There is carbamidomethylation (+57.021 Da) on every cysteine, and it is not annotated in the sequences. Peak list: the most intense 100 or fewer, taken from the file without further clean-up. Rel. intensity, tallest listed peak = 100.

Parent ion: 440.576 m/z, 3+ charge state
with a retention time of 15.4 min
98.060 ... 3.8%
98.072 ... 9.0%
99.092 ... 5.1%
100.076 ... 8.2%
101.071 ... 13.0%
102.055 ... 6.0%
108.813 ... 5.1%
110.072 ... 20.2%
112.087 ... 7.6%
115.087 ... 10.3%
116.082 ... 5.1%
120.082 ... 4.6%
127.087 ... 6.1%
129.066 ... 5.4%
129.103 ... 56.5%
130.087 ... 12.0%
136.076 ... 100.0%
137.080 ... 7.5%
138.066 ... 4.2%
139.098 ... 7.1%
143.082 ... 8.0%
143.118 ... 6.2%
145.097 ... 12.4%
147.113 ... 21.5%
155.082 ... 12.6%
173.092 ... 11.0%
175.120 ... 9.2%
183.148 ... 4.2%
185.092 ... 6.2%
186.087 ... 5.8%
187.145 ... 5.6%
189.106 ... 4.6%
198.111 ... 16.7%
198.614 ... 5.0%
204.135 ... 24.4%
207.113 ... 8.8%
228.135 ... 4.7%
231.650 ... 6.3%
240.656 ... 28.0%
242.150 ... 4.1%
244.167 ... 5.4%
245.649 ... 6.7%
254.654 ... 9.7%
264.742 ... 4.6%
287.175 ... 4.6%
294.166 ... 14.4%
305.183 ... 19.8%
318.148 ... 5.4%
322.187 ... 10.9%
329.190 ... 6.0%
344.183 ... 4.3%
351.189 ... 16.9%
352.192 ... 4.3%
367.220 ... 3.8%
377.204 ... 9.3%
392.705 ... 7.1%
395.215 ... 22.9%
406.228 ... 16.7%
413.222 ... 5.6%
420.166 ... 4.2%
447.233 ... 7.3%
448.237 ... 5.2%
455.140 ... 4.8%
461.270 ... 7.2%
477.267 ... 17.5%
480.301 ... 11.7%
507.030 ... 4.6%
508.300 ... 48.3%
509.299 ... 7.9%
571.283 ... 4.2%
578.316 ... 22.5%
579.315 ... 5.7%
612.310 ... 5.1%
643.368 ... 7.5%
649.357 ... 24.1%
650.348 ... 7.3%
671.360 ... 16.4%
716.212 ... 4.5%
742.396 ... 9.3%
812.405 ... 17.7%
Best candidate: RHTLYATATTGK [99%]
Mods: none
Calculated monoisotopic mass: 1318.6993 Da
Bonds covered: 10 of 11
Protein match: Methylglyoxal synthase (ANACAC_00310, B0M9T7)
Residues: 28-39
Taxon: Anaerostipes caccae
Precursor neutral mass: 1318.706 Da
Explained peaks: 136.076 immonium Y | 129.103 y1-H2O | 508.300 b4 | 204.135 y2 | 649.357 y7 | 395.215 b3 | 578.316 y6 | 147.113 y1 | 110.072 immonium H | 305.183 y3 | 812.405 y8 | 477.267 y5 | 406.228 y4 | 198.111 b3²⁺ | 671.360 b5 | 294.166 b2 | 155.082 AT-H2O internal | 145.097 AT-CO internal | 130.087 y1-NH3 | 480.301 a4 | 173.092 AT internal | 254.654 b4²⁺ | 377.204 b3-H2O | 742.396 b6 | 509.299 b4 iso1 | 112.087 immonium R-NH3 | 137.080 immonium Y iso1 | 643.368 a5 | 245.649 b4-H2O²⁺ | 579.315 y6 iso1 | 413.222 b7-H2O²⁺ | 198.614 b3²⁺ iso1 | 189.106 b3-H2O²⁺ | 287.175 y3-H2O | 367.220 a3

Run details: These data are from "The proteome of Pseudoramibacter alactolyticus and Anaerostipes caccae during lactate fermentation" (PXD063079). The study covers Anaerostipes caccae and Pseudoramibacter alactolyticus. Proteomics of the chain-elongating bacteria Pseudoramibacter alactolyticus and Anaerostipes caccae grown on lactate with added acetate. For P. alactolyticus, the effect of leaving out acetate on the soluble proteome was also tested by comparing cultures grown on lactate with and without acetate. Conditions of this sample: material: cells; time: mid-exponential phase. The protease here was trypsin. MS instrument: Q Exactive | fragmentation: HCD.